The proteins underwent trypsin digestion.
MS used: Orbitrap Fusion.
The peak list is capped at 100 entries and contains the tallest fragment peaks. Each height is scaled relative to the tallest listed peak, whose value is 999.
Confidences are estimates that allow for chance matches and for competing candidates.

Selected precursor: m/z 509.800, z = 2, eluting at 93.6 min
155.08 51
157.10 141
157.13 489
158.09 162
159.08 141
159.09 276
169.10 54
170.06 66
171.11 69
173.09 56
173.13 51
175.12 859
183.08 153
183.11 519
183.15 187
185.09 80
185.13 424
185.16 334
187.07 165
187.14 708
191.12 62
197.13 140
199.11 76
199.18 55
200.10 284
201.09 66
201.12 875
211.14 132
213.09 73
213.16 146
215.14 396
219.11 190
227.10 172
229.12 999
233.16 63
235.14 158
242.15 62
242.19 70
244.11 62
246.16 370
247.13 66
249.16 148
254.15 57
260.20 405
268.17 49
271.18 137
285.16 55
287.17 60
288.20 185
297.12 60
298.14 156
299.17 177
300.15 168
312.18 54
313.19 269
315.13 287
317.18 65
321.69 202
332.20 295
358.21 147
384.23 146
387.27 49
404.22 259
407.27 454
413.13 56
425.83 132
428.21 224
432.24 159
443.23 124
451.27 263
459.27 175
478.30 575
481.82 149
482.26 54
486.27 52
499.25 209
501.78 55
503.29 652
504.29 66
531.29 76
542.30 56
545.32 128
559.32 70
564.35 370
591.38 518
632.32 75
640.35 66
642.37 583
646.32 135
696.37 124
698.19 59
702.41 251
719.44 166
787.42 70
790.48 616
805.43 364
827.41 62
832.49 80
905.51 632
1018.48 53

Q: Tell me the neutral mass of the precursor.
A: 1017.585 Da = 2 × (m/z − 1.00728).

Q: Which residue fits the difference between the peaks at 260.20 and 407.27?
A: Between the peaks lies a gap of 147.07, matching phenylalanine (F), for which the residue mass is 147.07.

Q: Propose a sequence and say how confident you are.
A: LDAQIAFLK, probability 0.99

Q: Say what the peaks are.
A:
229.12 b2
201.12 a2
905.51 y8
790.48 y7
478.30 y4
591.38 y5
407.27 y3
260.20 y2
332.20 int(IAF)
315.13 int(DAQ)
313.19 int(AQI)
702.41 y6-17
428.21 b4
300.15 b3
719.44 y6
384.23 int(AQIA)
242.19 y2-18

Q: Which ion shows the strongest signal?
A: m/z 229.12 = b2; the first 2 residues (LD), charge 1+.

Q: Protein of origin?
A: 5'-deoxynucleotidase (SPO2028, Q5LRU6, Ruegeria pomeroyi), residues 5 to 13.

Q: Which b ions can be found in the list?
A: b2, b3 and b4.